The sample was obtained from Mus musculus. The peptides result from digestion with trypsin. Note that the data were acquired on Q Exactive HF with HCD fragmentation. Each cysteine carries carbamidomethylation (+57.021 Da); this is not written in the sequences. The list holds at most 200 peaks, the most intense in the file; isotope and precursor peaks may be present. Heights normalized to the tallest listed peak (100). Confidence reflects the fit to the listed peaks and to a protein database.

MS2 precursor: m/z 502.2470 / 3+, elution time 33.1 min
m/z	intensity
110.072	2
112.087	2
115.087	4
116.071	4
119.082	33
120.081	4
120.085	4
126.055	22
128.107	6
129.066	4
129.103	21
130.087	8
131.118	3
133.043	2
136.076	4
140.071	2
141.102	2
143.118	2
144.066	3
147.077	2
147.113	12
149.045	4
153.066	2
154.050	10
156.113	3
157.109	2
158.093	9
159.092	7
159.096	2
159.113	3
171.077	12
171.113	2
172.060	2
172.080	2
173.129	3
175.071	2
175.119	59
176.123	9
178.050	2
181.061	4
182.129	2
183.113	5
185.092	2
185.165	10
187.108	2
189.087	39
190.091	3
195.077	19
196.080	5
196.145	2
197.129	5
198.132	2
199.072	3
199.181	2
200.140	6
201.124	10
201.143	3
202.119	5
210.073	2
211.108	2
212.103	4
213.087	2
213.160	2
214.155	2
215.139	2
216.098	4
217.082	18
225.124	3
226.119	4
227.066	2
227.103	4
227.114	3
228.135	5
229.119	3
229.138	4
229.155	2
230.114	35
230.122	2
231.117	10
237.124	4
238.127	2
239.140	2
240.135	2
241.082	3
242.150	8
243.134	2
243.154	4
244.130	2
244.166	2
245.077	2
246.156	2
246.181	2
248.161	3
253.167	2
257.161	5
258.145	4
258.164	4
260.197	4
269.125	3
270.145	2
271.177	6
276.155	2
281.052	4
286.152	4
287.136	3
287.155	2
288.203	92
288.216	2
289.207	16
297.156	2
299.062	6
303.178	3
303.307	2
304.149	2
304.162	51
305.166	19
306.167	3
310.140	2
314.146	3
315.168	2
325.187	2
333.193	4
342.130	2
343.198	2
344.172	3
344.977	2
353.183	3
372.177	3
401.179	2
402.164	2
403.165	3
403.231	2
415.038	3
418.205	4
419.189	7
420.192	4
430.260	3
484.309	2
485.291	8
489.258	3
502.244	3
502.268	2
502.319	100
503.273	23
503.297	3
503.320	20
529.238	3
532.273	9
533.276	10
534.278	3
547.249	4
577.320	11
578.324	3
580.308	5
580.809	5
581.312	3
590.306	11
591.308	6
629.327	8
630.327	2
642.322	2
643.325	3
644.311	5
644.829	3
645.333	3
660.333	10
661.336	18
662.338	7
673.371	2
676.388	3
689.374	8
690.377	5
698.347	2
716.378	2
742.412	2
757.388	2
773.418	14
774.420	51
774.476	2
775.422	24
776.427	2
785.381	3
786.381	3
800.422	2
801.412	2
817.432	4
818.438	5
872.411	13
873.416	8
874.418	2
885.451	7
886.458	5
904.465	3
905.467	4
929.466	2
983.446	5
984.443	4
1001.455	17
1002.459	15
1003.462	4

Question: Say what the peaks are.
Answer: 175.119 y1+ +R; 288.203 y2+ +I; 403.231 y3+ +D; 202.119 y3++; 532.273 y4+ +E; 629.327 y5+ +P; 315.168 y5++; 742.412 y6+ +L; 580.308 y10++; 644.829 y11++ +E; 217.082 b2+ +SE; 157.109 y1-H2O+; 158.093 y1-NH3+; 271.177 y2-NH3+; 199.072 b2-H2O+; 189.087 a2+; 502.244 precursor+++; 342.130 PED internal; 418.205 SSSR internal; 112.087 R-NH3 immonium; 159.096 y1-NH3+ iso1; 176.123 y1+ iso1; 190.091 a2+ iso1; 289.207 y2+ iso1; 580.809 y10++ iso1; 581.312 y10++ iso2; 630.327 y5+ iso1; 645.333 y11++ iso1

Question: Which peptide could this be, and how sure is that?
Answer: SEESSSRLPEDIR
Match confidence: 99%

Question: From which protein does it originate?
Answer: Cytoskeleton-associated protein 4 (Ckap4, Q8BMK4), residues 339 to 351.

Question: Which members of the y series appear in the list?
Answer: y1, y2, y3, y4, y5, y6, y10 and y11.